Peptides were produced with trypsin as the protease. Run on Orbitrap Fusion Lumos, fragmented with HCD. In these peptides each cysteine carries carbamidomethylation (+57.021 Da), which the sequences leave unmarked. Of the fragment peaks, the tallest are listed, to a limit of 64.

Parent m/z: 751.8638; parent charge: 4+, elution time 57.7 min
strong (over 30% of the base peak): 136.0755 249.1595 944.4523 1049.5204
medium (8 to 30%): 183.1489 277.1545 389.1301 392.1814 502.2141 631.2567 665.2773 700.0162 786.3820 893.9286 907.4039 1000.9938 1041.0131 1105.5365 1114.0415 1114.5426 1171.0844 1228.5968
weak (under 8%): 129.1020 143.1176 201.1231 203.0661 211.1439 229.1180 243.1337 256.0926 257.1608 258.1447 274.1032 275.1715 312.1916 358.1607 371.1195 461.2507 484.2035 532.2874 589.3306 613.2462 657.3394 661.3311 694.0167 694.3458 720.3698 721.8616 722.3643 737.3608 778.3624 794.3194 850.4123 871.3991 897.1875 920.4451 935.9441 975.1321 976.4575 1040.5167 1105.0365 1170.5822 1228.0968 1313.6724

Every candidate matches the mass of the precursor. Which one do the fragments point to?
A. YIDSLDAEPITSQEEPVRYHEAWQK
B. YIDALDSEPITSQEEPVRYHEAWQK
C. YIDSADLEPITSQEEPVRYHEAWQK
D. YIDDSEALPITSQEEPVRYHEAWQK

Which one? C, YIDSADLEPITSQEEPVRYHEAWQK. Matches among the b and y ions: 19 for A, 19 for B, 22 for C and 18 for D.

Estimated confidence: 0.99
Ion assignments: 1049.5204 y17^2 | 249.1595 a2 | 944.4523 y15^2 | 136.0755 imm(Y) | 1114.5426 y18^2 13C | 893.9286 y14^2 | 700.0162 y17^3 | 183.1489 int(PI-CO) | 665.2773 b6 | 277.1545 b2 | 1114.0415 y18^2 | 389.1301 int(DSAD) | 907.4039 b8 | 1000.9938 y16^2 | 786.3820 y12^2 | 1041.0131 y17-NH3^2 | 1105.5365 y18-NH3^2 | 392.1814 b3 | 1171.0844 y19^2 13C | 1228.5968 y20^2 13C | 850.4123 y13^2 | 211.1439 int(PI) | 274.1032 int(DSA) | 778.3624 b7 | 532.2874 y4 | 657.3394 y10^2 | 256.0926 int(DSA-H2O) | 201.1231 int(ID-CO) | 1040.5167 y17-H2O^2 | 722.3643 y11^2 13C | 229.1180 int(ID) | 935.9441 y15-NH3^2 | 1105.0365 y18-H2O^2 | 461.2507 y3 | 721.8616 y11^2 | 203.0661 int(DS) | 275.1715 y2 | 312.1916 int(PIT) | 129.1020 y1-H2O | 243.1337 int(LE) | 1170.5822 y19^2 | 258.1447 y2-NH3 | 1313.6724 y10 | 358.1607 int(DLE) | 1228.0968 y20^2 | 484.2035 int(QEEP) | 661.3311 y5 | 257.1608 y2-H2O